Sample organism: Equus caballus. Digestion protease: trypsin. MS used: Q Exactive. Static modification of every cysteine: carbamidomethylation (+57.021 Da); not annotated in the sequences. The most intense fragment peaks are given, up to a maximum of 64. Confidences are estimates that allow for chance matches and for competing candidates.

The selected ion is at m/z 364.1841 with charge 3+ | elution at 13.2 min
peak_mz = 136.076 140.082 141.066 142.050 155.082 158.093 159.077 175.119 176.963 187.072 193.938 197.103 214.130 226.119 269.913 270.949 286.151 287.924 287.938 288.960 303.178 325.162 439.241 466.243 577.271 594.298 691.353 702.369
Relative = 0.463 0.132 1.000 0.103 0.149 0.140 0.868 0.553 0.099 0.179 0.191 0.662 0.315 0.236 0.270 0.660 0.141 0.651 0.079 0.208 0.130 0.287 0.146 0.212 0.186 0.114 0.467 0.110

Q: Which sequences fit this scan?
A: GEGRPQYQR
Match probability: 99%

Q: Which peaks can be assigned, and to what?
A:
- Imm-Y, 136.076
- y1-NH3, 158.093
- a2, 159.077
- y1, 175.119
- b2, 187.072
- y2-NH3, 286.151
- y2, 303.178
- int(GRPQ), 439.241
- y3, 466.243
- y4-NH3, 577.271
- y4, 594.298
- y5, 691.353

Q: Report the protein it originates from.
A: Alpha-L-fucosidase (FUCA1, F6SS69), residues 93 to 101.

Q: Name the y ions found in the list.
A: y1, y2, y3, y4 and y5.